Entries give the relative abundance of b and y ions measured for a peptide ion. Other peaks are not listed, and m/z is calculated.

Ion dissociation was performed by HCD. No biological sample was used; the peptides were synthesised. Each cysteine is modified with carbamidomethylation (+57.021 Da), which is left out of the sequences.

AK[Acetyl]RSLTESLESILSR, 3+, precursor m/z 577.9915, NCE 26
<pre>
175.119;4% y1,
242.150;2% b2,
262.151;18% y2,
299.687;1% b5²⁺,
350.211;6% b6²⁺,
352.701;2% y6²⁺,
375.235;36% y3,
398.251;3% b3,
409.243;4% y7²⁺,
414.732;11% b7²⁺,
452.759;2% y8²⁺,
458.248;27% b8²⁺,
485.283;2% b4,
488.319;21% y4,
514.790;13% b9²⁺,
575.351;86% y5,
579.312;14% b10²⁺,
598.367;11% b5,
622.828;6% b11²⁺,
699.415;12% b6,
704.394;100% y6,
745.912;4% y13²⁺,
817.478;17% y7,
828.457;20% b7,
904.510;18% y8,
915.489;32% b8,
1028.573;16% b9,
1033.552;6% y9,
1134.600;2% y10,
1157.616;4% b10,
1244.648;2% b11
</pre>

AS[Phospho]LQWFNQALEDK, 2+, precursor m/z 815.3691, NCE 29
<pre>
147.113;5% y1,
239.043;2% b2,
262.140;17% y2,
391.182;19% y3,
480.185;4% b4,
504.266;13% y4,
575.304;18% y5,
575.780;5% y9²⁺,
639.809;7% y10²⁺,
703.362;11% y6,
817.405;46% y7,
964.473;76% y8,
1150.553;100% y9,
1278.611;18% y10
</pre>

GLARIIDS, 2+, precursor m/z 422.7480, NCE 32
<pre>
106.050;56% y1,
171.113;21% b2,
199.629;4% b4²⁺,
221.077;38% y2,
242.150;3% b3,
256.171;4% b5²⁺,
398.251;48% b4,
511.335;53% b5,
603.346;12% y5,
624.419;41% b6,
674.383;100% y6,
739.446;55% b7
</pre>

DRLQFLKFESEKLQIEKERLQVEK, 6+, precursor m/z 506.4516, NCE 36
<pre>
147.113;89% y1,
257.143;26% b4²⁺,
272.135;100% b2,
276.155;28% y2,
330.677;6% b5²⁺,
343.873;9% y8³⁺,
375.224;13% y3,
385.219;77% b3,
386.737;9% y6²⁺,
424.582;6% y10³⁺,
451.266;51% b7²⁺,
467.268;6% y11³⁺,
503.282;6% y4,
504.963;26% y12³⁺,
513.278;100% b4,
515.306;98% y8²⁺,
524.801;17% b8²⁺,
545.635;9% b13³⁺,
547.661;30% y13³⁺,
579.828;40% y9²⁺,
588.321;13% b14³⁺,
589.322;17% b9²⁺,
590.676;4% y14³⁺,
616.366;4% y5,
619.686;28% y15³⁺,
626.016;4% b15³⁺,
632.838;4% b10²⁺,
636.370;30% y10²⁺,
660.346;38% b5,
662.700;17% y16³⁺,
669.030;2% b16³⁺,
697.359;11% b11²⁺,
700.399;26% y11²⁺,
711.728;40% b17³⁺,
754.422;15% y18³⁺,
756.941;21% y12²⁺,
761.407;6% b12²⁺,
773.430;30% b6,
792.116;2% y19³⁺,
817.949;6% b13²⁺,
820.988;6% y13²⁺,
885.510;4% y14²⁺,
901.510;9% y7,
929.026;9% y15²⁺,
993.547;6% y16²⁺
</pre>

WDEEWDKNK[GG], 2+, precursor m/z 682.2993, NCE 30
<pre>
261.156;56% y1,
302.114;62% b2,
375.199;35% y2,
431.156;30% b3,
503.294;50% y3,
560.199;28% b4,
618.321;81% y4,
746.278;9% b5,
804.400;100% y5,
933.442;53% y6,
1062.485;61% y7,
1103.443;17% b8,
1177.512;66% y8
</pre>

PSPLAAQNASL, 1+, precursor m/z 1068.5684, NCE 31
<pre>
185.092;24% b2,
219.134;5% y2,
282.145;17% b3,
395.229;83% b4,
404.214;9% y4,
466.266;97% b5,
532.273;23% y5,
537.303;100% b6,
603.310;15% y6,
665.362;69% b7,
674.347;12% y7,
779.405;48% b8,
850.442;54% b9,
884.484;93% y9,
937.474;21% b10
</pre>

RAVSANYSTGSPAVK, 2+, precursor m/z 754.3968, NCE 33
<pre>
147.113;46% y1,
246.181;34% y2,
317.218;6% y3,
381.698;6% b7²⁺,
414.271;63% y4,
501.303;6% y5,
547.765;9% b11²⁺,
558.325;8% y6,
596.291;15% b12²⁺,
599.326;10% b6,
631.810;16% b13²⁺,
762.389;13% b7,
849.421;22% b8,
950.469;15% b9,
1007.490;22% b10,
1094.522;100% b11,
1262.612;54% b13,
1361.681;31% b14
</pre>

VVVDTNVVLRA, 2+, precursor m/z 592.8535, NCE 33
<pre>
199.144;57% b2,
246.156;3% y2,
298.213;3% b3,
359.240;6% y3,
413.239;3% b4,
458.309;17% y4,
557.377;8% y5,
628.330;2% b6,
671.420;12% y6,
772.468;35% y7,
887.495;53% y8,
986.563;100% y9,
1085.631;7% y10
</pre>

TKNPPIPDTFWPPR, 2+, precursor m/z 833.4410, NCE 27
<pre>
230.150;29% b2,
272.172;7% y2,
344.193;13% b3,
369.224;6% y3,
661.848;57% y11²⁺,
702.372;86% y5,
718.870;5% y12²⁺,
803.420;2% y6,
918.447;26% y7,
1015.500;100% y8,
1128.584;25% y9,
1225.636;14% y10,
1322.689;28% y11,
1436.732;5% y12
</pre>

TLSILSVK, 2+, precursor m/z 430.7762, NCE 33
<pre>
147.113;15% y1,
215.139;20% b2,
246.181;13% y2,
302.171;3% b3,
333.213;33% y3,
446.297;29% y4,
559.381;10% y5,
646.413;100% y6,
759.497;7% y7
</pre>

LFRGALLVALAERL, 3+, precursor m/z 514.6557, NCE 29
<pre>
132.102;4% y1,
288.203;5% y2,
301.187;9% y5²⁺,
329.705;3% b6²⁺,
336.706;4% y6²⁺,
386.240;12% y7²⁺,
417.246;19% y3,
435.782;10% b8²⁺,
471.300;5% b9²⁺,
488.283;91% y4,
527.842;1% b10²⁺,
545.319;5% b5,
601.367;66% y5,
658.404;41% b6,
672.404;89% y6,
705.933;2% b13²⁺,
771.488;100% b7,
870.556;28% b8,
884.556;1% y8,
941.593;28% b9
</pre>

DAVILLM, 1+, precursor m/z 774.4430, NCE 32
<pre>
150.058;1% y1,
187.071;16% b2,
263.142;8% y2,
286.140;100% b3,
376.226;1% y3,
399.224;73% b4,
512.308;19% b5
</pre>